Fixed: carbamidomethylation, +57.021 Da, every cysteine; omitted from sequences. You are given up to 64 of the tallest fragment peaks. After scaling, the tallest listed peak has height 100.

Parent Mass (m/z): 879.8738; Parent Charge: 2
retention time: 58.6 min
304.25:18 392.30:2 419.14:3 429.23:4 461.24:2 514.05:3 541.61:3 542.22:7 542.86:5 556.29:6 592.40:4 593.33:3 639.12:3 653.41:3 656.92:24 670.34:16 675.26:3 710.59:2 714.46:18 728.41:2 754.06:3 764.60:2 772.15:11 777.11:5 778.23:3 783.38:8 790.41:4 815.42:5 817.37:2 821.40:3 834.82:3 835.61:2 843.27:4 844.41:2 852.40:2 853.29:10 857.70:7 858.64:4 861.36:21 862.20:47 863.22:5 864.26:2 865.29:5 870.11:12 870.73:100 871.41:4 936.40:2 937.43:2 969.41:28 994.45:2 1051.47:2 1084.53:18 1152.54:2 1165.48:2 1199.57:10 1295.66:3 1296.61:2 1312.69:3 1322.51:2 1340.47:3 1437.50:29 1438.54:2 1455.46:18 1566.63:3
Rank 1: ESDDLDDVSLNHDER - 0.99
Modifications: none; Theoretical neutral mass: 1757.7340 Da; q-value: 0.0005; Source protein: GRASP65 homolog protein 1 (GRH1, Q04410); Location: 147-161; Taxon: Saccharomyces cerevisiae; Precursor neutral mass: 1757.733 Da; Residues the ladder does not order: S2-D3, V8-S9, E14-R15
Ion assignments:
304.25 y2
429.23 b4-H2O
542.22 b5-H2O
542.86 y9++
556.29 y4
656.92 y11++
670.34 y5
675.26 b6
714.46 y12++
772.15 y13++ or b7-H2O
783.38 y6
790.41 b7
815.42 y14++
852.40 y7-H2O
861.36 a8
870.73 precursor-H2O++
969.41 y8
1084.53 y9
1199.57 y10
1295.66 y11-NH3
1296.61 y11-NH3 M+1
1312.69 y11
1322.51 b12-H2O
1340.47 b12
1437.50 b13-H2O
1455.46 b13
1566.63 b14-H2O

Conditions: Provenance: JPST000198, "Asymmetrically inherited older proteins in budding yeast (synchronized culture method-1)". Sample source (organism): Saccharomyces cerevisiae. Recorded for this sample: material: daughter cells; treatment: alpha-factor synchronization; time: one cell cycle after G1 release; fraction: fraction 1. Digest: trypsin. Mass spectrometer used: LTQ Orbitrap. Fragment m/z values are accurate only to about 0.5.